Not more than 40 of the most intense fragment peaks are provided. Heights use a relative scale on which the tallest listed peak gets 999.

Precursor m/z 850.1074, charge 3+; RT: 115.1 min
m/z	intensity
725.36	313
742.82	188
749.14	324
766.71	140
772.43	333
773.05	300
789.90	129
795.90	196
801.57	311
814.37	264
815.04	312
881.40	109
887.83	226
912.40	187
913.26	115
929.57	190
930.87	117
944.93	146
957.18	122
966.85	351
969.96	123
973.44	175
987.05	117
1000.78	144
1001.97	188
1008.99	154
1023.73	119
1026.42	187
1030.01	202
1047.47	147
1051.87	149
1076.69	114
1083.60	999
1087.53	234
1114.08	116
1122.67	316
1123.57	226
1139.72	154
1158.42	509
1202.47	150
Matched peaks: 725.36 b6, 749.14 b21(3+), 772.43 b22(3+), 801.57 b23(3+), 881.40 b8, 912.40 y19(2+) or b17-18(2+), 987.05 b18(2+), 1026.42 y21(2+), 1051.87 b19(2+), 1122.67 b21(2+), 1139.72 y23(2+), 1158.42 b22(2+)
Hits: {"(+42.01)-DLINNLGVIAKSGTKQFMEAAASGA": 0.35}
Measured neutral mass: 2547.300 Da

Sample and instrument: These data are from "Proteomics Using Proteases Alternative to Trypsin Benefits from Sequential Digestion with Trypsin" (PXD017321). The material is from Schizosaccharomyces pombe OY26. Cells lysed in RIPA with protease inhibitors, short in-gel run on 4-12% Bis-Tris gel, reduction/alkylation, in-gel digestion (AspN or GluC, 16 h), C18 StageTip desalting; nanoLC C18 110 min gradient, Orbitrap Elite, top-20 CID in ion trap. Digestion was done with Asp-N. Run on LTQ Orbitrap Elite, fragmented with CID. Fragments were measured at unit resolution, so match them within 0.5 m/z.